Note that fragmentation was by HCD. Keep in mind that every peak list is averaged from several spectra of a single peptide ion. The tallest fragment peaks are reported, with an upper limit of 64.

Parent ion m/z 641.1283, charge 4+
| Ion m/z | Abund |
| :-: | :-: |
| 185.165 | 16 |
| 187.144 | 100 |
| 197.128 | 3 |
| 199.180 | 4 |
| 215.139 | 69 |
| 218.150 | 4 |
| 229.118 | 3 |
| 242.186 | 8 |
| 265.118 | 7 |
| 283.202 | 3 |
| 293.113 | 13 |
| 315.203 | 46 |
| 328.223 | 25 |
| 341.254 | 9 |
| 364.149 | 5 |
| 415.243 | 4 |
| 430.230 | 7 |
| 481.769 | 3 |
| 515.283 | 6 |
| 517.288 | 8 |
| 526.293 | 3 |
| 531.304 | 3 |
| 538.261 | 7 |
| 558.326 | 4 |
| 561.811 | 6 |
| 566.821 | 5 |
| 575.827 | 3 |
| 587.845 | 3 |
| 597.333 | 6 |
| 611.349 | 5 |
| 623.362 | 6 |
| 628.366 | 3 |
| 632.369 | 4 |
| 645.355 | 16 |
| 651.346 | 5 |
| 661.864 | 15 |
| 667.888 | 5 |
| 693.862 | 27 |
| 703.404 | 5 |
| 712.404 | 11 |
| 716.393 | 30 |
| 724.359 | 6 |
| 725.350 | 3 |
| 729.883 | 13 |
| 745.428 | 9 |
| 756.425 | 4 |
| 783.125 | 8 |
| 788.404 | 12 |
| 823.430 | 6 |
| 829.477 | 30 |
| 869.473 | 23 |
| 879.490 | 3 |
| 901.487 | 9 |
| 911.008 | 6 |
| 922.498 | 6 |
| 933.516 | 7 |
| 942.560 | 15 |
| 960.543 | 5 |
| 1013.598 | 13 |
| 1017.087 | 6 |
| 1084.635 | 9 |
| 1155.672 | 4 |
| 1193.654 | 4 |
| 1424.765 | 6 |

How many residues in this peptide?
26 residues in total.

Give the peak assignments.
218.15 y2 +AK, 315.20 y3 +P, 430.23 y4 +D, 558.33 y5 +K, 645.36 y6 +S, 716.39 y7 +A, 829.48 y8 +L, 415.24 y8++, 942.56 y9 +I, 1013.60 y10 +A, 1084.64 y11 +A, 1155.67 y12 +A, 756.43 y16++, 869.47 y18++ +PE, 933.52 y19++ +K, 712.40 y22+++ +GVI, 745.43 y23+++ +V, 783.13 y24+++ +L, 215.14 b2 +TL, 328.22 b3 +L, 197.13 b2-H2O, 187.14 a2, 242.19 internal IK, 341.25 internal VIK

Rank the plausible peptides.
TLLVGVIKPESPATAAAILASKDPAK
Match probability: 99%
Lower-ranked matches: none

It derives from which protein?
Thiol:disulfide interchange protein DsbG (dsbG, P77202), residues 149 to 174.